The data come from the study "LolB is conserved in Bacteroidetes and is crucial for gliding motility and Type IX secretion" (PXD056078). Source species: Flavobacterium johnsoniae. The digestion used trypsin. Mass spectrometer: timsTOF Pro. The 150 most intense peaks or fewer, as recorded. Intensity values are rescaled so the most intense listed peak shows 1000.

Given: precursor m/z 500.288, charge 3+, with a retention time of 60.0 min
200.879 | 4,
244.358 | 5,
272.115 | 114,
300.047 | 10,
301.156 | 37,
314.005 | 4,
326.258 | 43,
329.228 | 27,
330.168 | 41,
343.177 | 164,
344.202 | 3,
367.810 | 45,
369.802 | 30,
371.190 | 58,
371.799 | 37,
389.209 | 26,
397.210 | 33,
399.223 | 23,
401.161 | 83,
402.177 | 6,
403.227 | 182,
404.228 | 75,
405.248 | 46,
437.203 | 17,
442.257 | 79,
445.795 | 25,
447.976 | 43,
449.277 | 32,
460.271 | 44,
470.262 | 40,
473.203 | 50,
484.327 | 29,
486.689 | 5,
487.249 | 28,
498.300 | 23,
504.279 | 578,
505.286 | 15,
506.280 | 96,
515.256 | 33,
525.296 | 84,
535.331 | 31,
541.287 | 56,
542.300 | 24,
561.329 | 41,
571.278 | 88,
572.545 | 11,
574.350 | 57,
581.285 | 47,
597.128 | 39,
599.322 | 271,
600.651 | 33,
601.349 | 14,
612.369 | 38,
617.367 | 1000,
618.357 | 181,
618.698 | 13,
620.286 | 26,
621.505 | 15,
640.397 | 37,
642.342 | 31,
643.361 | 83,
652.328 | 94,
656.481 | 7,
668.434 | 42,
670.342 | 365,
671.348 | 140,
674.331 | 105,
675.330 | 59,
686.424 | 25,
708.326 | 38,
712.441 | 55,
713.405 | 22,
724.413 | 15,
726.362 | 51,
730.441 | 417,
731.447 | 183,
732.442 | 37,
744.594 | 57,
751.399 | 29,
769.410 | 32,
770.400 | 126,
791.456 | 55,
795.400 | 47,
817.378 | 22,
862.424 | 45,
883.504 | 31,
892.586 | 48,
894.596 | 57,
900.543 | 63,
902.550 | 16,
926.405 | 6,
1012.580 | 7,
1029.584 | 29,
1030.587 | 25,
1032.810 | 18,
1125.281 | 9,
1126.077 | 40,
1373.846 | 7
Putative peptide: VGDVVEAVILTLDR
Estimated confidence: 99%
Modified residues: none
Precursor neutral mass: 1497.842 Da
Residues whose order the peaks leave open: V1-V4, L12-R14
Peak assignments: y3 403.227, y4 504.279, y5 617.367, y6 730.441, y8 900.543, y9 1029.584, b4 371.190, b5 470.262, b7 670.342, b8 769.410, y4-NH3 487.249, y6-H2O 712.441, y6-NH3 713.405, y8-NH3^2 442.257, y9-NH3 1012.580, b6-H2O 581.285, b7-H2O 652.328, b8-H2O 751.399, a7 642.342, internal-TLD 330.168, internal-VVEA 399.223, y3+i 404.228, y4+i 505.286, b7+i 671.348, y6+i 731.447, y9+i 1030.587